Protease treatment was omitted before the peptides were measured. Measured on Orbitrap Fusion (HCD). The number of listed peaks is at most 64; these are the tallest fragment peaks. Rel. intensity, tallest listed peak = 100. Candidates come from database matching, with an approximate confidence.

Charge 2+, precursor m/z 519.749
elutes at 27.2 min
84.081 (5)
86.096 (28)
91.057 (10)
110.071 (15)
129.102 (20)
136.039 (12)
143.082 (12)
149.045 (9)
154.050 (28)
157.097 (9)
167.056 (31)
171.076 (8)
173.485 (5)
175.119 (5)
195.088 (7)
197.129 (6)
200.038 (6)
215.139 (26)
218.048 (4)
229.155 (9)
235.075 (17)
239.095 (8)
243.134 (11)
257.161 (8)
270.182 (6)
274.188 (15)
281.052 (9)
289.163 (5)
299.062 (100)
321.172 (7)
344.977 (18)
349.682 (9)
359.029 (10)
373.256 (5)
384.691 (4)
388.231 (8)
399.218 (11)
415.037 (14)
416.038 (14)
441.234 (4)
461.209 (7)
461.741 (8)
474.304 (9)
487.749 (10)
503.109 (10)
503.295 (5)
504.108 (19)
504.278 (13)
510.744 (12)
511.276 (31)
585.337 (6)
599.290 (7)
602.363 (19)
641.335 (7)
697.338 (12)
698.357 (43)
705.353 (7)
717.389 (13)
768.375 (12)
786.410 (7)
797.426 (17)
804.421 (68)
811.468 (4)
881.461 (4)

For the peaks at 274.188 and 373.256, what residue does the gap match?
Between the peaks lies a gap of 99.068, matching valine (V), for which the residue mass is 99.068.

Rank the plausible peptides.
SM[Oxidation]SDQTVRV, confident

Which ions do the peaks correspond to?
274.188 → y2
373.256 → y3
474.304 → y4
602.363 → y5
717.389 → y6
804.421 → y7
235.075 → b2
461.209 → b8++
257.161 → y2-NH3
585.337 → y5-NH3
786.410 → y7-H2O
171.076 → b2-CH4SO
487.749 → precursor-CH4SO++
510.744 → precursor-H2O++
Probably co-isolated: GVLAGHDNRV/2 at m/z 519.28, with b2 157.097, b3 270.182, y3 388.231, y6 697.338, y7 768.375, y8 881.461